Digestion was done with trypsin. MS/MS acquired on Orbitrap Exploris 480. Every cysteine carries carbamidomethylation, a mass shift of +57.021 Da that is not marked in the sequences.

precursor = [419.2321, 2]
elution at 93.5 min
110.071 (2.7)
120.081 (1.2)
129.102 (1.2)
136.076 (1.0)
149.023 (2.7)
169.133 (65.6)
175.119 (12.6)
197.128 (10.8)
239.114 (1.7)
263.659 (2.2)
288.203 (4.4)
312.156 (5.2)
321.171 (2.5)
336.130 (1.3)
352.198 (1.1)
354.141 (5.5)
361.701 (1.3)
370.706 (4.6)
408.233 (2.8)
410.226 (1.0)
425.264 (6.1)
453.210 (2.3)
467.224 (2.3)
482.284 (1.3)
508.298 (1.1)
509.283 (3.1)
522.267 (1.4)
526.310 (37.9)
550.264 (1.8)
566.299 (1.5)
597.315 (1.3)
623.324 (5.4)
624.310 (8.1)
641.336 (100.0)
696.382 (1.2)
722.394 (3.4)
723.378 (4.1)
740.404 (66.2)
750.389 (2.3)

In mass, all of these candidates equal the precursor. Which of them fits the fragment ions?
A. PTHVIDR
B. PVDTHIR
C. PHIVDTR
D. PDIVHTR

B

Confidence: confident, 99%
Peak annotations:
110.071	Imm-H
169.133	a2
175.119	y1
197.128	b2
239.114	internal TH
263.659	y4++
288.203	y2
312.156	b3
321.171	y5++
336.130	internal DTH-H2O
352.198	internal THI
354.141	internal DTH
361.701	y6-H2O++
370.706	y6++
408.233	y3-NH3
410.226	parent-H2O++
425.264	y3
453.210	internal VDTH
467.224	internal DTHI
508.298	y4-H2O
509.283	y4-NH3
522.267	a5
526.310	y4
550.264	b5
623.324	y5-H2O
624.310	y5-NH3
641.336	y5
722.394	y6-H2O
723.378	y6-NH3
740.404	y6